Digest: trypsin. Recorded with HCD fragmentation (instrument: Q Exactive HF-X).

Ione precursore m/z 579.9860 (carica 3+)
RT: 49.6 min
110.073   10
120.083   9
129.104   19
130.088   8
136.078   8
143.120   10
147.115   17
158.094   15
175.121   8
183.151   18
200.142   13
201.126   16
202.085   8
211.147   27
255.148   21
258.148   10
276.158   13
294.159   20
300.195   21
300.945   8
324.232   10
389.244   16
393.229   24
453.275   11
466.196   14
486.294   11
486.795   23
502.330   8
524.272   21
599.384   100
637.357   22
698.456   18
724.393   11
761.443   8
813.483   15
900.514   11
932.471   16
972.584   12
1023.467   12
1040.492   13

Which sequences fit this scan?
GVHVMLSNSDVPLIEK
Reliability: 99%

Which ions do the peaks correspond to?
110.073,immonium H
129.104,a2
130.088,y1-NH3
147.115,y1
183.151,internal PL-CO
201.126,internal LS
202.085,internal SN
211.147,internal PL
258.148,y2-H2O
276.158,y2
294.159,b3
300.195,y5^2
324.232,internal PLI
389.244,y3
393.229,b4
453.275,internal PLIE
502.330,y4
524.272,b5
599.384,y5
637.357,b6
698.456,y6
724.393,b7
813.483,y7
900.514,y8
1023.467,b10-NH3
1040.492,b10

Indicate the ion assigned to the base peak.
Ion: y5. m/z: 599.384. Corresponds to the last 5 residues (PLIEK), charge 1+.

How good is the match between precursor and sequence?
Since the calculated m/z is 579.9783, the error works out to +13.3 ppm.